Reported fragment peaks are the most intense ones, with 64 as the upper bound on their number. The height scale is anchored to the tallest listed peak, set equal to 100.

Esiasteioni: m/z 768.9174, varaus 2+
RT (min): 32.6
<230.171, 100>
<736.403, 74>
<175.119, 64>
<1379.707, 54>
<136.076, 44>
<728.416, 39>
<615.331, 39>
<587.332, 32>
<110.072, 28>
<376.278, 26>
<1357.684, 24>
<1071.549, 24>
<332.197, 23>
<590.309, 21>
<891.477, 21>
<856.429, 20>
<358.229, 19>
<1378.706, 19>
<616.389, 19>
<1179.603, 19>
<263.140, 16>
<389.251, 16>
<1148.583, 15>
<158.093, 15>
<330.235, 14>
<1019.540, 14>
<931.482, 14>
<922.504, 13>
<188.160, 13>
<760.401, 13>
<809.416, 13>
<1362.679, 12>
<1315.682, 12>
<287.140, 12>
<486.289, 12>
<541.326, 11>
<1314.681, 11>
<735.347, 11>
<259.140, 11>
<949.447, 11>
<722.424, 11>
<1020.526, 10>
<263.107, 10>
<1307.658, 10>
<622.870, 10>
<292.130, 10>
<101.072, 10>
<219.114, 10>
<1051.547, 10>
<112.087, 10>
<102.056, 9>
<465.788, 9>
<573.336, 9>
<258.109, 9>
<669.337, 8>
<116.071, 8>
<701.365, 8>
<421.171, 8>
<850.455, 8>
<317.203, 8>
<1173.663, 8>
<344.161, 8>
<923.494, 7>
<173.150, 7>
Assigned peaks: 175.119: y1, 389.251: y3, 809.416: y6, 922.504: y7, 1051.547: y8, 1179.603: y9, 590.309: y9++, 358.229: b1, 486.289: b2, 615.331: b3, 728.416: b4, 891.477: b5, 1019.540: b6, 1148.583: b7, 158.093: y1-NH3, 259.140: y2-NH3, 330.235: a1, 587.332: a3, 760.401: p-NH3++, 421.171: int YQE, 101.072: imm. Q, 102.056: imm. E, 112.087: imm. R-NH3, 136.076: imm. Y, 230.171: tag ion
Proposed peptide: (tmt)-QQEIYQELTR
Match confidence: 99%
Close rivals: none found
Molecular formula: C64[13C]4H110N17[15N]O22; Calculated mass: 1535.8147 Da; Precursor error: +3.6 ppm; Backbone bonds with an ion: 8 of 9; Protein: CD209 antigen (CD209, Q9NNX6); Protein's organism: Homo sapiens

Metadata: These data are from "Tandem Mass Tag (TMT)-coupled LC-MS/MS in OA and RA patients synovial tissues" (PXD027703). The sample was sourced from Homo sapiens. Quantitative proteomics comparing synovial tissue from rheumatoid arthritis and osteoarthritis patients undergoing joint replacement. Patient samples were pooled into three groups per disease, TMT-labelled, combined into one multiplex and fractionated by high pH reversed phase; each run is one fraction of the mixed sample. Experimental condition: run type: fraction series; material: synovial tissue; mixed groups: rheumatoid arthritis pools and osteoarthritis pools; extract: high pH reversed-phase peptide fraction. Peptides were produced with trypsin as the protease. Mass spectrometer Q Exactive, fragmentation HCD.